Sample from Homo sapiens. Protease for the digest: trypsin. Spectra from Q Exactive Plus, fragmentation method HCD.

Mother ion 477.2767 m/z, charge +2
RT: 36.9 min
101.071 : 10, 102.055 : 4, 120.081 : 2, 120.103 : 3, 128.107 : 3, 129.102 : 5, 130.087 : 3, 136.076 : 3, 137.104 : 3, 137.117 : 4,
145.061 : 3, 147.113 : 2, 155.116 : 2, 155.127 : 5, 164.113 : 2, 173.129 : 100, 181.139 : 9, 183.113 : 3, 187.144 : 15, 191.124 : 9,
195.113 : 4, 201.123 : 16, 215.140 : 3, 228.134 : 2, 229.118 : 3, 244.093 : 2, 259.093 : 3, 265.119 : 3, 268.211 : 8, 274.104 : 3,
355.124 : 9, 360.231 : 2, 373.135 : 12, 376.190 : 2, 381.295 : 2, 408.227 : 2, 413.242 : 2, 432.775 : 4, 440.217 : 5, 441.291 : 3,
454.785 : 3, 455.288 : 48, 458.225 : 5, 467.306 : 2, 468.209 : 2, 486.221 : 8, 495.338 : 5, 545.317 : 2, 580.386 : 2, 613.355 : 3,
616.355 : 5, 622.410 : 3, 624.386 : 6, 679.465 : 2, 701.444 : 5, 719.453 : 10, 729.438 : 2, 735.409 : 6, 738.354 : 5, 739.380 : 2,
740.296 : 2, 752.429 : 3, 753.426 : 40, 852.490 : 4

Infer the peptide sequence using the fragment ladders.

The precursor sits at m/z 477.2767 with charge 2+, so the neutral mass is 952.539 Da.

y series from the C-terminal end, starting value H2O + H+ (19.018):
y1 155.127: +136.109 = K(+8.01)
y2 268.211: +113.084 = L/I
y3 381.295: +113.084 = L/I
y4 495.338: +114.043 = N
y5 624.386: +129.048 = E
y6 753.426: +129.040 = E
y7 852.490: +99.064 = V
Beyond the last y ion, up to the whole peptide (MH+): 101.06 = T

The matched sequence, TVEENILK(+8), has a theoretical mass of 952.532 Da. These steps cannot tell L from I.

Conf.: secure, 99%
Matched peaks:
ion	m/z
Imm-E	102.06
y1-H2O	137.12
y1	155.13
a2	173.13
b2-H2O	183.11
b2	201.12
internal-NI	228.13
internal-VE	229.12
internal-EN	244.09
internal-EE	259.09
y2	268.21
internal-EEN-H2O	355.12
internal-EEN	373.14
y3	381.30
internal-EENI	486.22
y4	495.34
y5	624.39
y6-H2O	735.41
y6	753.43
y7	852.49